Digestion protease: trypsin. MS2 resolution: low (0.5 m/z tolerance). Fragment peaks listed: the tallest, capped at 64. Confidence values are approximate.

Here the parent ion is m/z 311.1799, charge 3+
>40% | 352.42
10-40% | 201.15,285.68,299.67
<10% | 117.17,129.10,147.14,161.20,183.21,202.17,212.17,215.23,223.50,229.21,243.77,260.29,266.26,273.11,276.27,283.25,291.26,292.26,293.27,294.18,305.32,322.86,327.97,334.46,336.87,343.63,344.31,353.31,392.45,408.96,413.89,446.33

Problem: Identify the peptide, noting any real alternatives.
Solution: DIKEWIK
How sure: firm, 98%

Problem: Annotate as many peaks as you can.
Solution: {"a2": 201.15, "b2": 229.21, "y2": 260.29, "prec-H2O^3": 305.32, "y5^2": 352.42, "y6^2": 408.96}

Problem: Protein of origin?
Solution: Heme-binding protein 2 (CGI_10001109, K1PGA1), residues 165 to 171 (not unique: other genes encoding it, 5).

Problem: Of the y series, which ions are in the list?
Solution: y2, y5 and y6.

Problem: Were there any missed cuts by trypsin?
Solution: Cleavage was missed after K3, for a total of 1.